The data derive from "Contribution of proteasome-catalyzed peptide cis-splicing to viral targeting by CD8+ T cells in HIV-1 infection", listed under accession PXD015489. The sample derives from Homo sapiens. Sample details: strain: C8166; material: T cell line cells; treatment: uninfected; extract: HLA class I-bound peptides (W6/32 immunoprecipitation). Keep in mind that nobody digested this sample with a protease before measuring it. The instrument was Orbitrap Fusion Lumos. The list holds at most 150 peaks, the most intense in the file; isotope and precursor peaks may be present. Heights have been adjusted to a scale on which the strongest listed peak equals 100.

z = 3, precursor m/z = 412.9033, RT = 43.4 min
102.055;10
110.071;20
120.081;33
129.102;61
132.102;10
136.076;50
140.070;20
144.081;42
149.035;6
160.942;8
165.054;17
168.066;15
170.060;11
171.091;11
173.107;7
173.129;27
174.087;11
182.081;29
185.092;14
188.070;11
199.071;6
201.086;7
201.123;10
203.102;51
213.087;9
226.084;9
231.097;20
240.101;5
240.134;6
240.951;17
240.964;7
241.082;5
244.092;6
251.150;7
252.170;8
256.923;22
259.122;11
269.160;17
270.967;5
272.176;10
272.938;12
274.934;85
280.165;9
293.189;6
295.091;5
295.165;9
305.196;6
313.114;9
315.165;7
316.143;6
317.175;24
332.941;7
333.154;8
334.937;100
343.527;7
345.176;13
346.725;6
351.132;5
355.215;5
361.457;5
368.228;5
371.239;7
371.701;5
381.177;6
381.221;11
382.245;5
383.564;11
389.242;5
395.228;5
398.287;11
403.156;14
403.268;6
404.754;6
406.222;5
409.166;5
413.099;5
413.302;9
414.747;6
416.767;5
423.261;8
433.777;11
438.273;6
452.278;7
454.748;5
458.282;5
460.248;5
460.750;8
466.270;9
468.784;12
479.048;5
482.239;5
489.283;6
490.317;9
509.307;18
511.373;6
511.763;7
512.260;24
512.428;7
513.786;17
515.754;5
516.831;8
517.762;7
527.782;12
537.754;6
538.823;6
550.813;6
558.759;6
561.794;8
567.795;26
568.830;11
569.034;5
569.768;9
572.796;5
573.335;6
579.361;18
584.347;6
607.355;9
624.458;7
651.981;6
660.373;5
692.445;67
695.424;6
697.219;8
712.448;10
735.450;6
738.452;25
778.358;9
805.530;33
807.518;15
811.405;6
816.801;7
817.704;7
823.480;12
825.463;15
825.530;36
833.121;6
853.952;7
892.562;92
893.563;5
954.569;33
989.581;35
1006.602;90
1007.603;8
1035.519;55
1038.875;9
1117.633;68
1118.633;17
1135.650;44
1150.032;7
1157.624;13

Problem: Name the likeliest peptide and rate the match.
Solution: TENSILRKLY, 99%

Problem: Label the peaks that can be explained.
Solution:
182.08,y1
295.17,y2
423.26,y3
579.36,y4
692.45,y5
346.73,y5++
805.53,y6
403.27,y6++
892.56,y7
1006.60,y8
1135.65,y9
231.10,b2
438.27,y7-NH3++
989.58,y8-NH3
1117.63,y9-H2O
213.09,b2-H2O
203.10,a2
315.17,internal-NSI
398.29,internal-LRK
511.37,internal-ILRK
102.06,imm E
136.08,imm Y
893.56,y7 M+1
1007.60,y8 M+1
1118.63,y9-H2O M+1

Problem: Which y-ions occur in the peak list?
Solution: y1, y2, y3, y4, y5, y6, y7, y8 and y9.

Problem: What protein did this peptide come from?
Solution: CTP synthase 2 (CTPS2, Q9NRF8), residues 459 to 468.

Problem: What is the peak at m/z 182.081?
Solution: m/z 182.081 is due to y1, that is, the last residue (Y), charge 1+.